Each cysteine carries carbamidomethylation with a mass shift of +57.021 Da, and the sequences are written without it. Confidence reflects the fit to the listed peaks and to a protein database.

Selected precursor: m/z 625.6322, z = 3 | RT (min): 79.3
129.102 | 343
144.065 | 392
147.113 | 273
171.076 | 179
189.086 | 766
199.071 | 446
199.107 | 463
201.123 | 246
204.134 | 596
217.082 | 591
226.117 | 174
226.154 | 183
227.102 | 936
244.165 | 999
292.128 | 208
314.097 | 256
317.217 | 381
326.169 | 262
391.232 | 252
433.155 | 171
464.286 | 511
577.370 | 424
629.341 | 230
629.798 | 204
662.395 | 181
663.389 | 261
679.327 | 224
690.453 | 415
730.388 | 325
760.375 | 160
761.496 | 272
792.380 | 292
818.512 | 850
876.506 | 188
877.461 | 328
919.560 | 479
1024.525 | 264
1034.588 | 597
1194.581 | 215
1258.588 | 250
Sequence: SGFPQ(deam)VSM(ox)FFTHTFPK
Match confidence: 0.95
Also possible: none
Chemical formula: C89H123N19O24S; Theoretical neutral mass: 1873.8709 Da; Error: +2.1 ppm; Matched intensity: 31%; Cleavages seen: 10 of 15; From protein: Histidine-rich glycoprotein (HRG, P04196); Protein positions: 510-525; Taxon: Homo sapiens; Precursor neutral mass: 1873.875 Da; Order not shown by the fragments: S1-F3, P4-Q5, S7-M8, H12-T13
What each peak is: 147.113 y1 +K, 244.165 y2 +P, 391.232 y3 +F, 629.341 y5 +HT, 730.388 y6 +T, 877.461 y7 +F, 1024.525 y8 +F, 1258.588 y10 +SM(ox), 629.798 y10²⁺, 679.327 y11²⁺ +V, 792.380 y13²⁺ +PQ(deam), 292.128 b3 +SGF, 129.102 y1-H2O, 226.154 y2-H2O, 326.169 int. PQ(deam)V

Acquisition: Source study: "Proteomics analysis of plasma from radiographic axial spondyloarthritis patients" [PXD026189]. The specimen is from Homo sapiens. Proteins were subjected to digestion with trypsin. Recorded on Q Exactive HF.